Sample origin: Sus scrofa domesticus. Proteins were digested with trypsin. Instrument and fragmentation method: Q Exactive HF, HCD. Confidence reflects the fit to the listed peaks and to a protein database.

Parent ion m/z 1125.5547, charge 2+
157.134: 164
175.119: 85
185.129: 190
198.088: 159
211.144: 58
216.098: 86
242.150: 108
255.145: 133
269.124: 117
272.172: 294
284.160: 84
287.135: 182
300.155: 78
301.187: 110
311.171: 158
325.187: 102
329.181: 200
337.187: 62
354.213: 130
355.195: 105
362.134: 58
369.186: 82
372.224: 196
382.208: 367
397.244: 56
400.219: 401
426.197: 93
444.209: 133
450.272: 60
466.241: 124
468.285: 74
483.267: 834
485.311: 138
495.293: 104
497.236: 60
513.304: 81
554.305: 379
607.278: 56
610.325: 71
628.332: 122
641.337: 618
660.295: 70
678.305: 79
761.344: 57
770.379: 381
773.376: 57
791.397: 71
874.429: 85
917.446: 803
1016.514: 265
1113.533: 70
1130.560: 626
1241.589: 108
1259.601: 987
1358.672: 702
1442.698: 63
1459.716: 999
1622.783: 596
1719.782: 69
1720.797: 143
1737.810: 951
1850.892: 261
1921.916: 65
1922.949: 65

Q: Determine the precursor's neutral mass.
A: 2249.095 Da, calculated as (m/z − 1.00728) × 2.

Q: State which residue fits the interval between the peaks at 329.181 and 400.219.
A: With a residue mass of 71.037, alanine (A) matches the gap of 71.038.

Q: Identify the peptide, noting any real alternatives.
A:
1. ALGSAIDYTVENVFESAPNPR: 99%

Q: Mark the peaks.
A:
- 1459.716: y13
- 1259.601: y11
- 1737.810: y15
- 483.267: y4
- 917.446: y8
- 1358.672: y12
- 1130.560: y10
- 641.337: y6
- 1622.783: y14
- 400.219: b5
- 770.379: y7
- 554.305: y5
- 382.208: b5-H2O
- 272.172: y2
- 1016.514: y9
- 1850.892: y16
- 329.181: b4
- 372.224: a5
- 185.129: b2
- 157.134: a2
- 198.088: int GSA-H2O
- 311.171: b4-H2O
- 485.311: a6
- 255.145: y2-NH3
- 444.209: int TVEN
- 466.241: y4-NH3
- 628.332: b7
- 301.187: a4
- 1241.589: y11-H2O
- 242.150: b3
- 495.293: b6-H2O
- 216.098: int GSA
- 175.119: y1
- 874.429: b9-H2O
- 369.186: y3-NH3
- 513.304: b6
- 300.155: int AID
- 791.397: b8
- 610.325: b7-H2O
- 1113.533: y10-NH3
- 1921.916: y17
- 1442.698: y13-NH3
- 773.376: b8-H2O

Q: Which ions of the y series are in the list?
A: y1, y2, y4, y5, y6, y7, y8, y9, y10, y11, y12, y13, y14, y15, y16 and y17.

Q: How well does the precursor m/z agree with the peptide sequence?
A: A theoretical m/z of 1125.5555 puts the error at -0.7 ppm.